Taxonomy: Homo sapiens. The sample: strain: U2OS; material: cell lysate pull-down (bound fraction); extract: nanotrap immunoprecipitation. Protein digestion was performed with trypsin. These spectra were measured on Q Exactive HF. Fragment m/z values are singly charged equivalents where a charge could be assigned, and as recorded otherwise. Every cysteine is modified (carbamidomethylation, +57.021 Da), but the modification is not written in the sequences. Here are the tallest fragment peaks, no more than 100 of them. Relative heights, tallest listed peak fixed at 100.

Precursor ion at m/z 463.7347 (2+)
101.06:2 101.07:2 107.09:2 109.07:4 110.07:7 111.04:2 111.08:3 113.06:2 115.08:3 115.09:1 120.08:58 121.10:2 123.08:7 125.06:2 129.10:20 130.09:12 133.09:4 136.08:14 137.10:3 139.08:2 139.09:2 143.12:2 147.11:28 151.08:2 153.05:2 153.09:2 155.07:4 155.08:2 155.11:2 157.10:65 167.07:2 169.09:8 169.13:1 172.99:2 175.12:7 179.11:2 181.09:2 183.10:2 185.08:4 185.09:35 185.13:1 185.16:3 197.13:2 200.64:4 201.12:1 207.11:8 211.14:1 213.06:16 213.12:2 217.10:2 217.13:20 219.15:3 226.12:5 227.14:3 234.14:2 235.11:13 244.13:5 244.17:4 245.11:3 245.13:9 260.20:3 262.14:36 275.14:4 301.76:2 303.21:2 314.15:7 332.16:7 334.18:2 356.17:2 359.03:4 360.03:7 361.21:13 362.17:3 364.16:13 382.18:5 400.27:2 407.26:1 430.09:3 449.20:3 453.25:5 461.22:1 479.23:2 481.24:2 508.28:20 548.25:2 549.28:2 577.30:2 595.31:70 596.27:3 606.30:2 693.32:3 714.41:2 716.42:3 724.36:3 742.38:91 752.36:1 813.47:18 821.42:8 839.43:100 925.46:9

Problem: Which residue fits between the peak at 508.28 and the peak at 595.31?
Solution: The interval measures 87.03 and matches serine (S), residue mass 87.03.

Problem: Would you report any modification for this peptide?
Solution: No modification to report.

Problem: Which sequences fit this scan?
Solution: SPFSFVDK (prob. 99%)

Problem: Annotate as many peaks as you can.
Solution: 147.11 [y1], 262.14 [y2], 361.21 [y3], 508.28 [y4], 595.31 [y5], 742.38 [y6], 839.43 [y7], 185.09 [b2], 332.16 [b3], 129.10 [y1-H2O], 130.09 [y1-NH3], 244.13 [y2-H2O], 245.11 [y2-NH3], 577.30 [y5-H2O], 724.36 [y6-H2O], 821.42 [y7-H2O], 314.15 [b3-H2O], 548.25 [b5-H2O], 157.10 [a2], 207.11 [FS-CO internal], 217.10 [FS-H2O internal], 217.13 [PF-CO internal], 235.11 [FS internal], 245.13 [PF internal], 334.18 [SFV internal], 362.17 [FVD internal], 364.16 [FSF-H2O internal], 382.18 [FSF internal], 449.20 [SFVD internal], 479.23 [PFSF internal], 481.24 [FSFV internal], 693.32 [PFSFVD internal], 120.08 [immonium F]

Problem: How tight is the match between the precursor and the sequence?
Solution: Theoretical m/z 463.7345; mass error +0.3 ppm.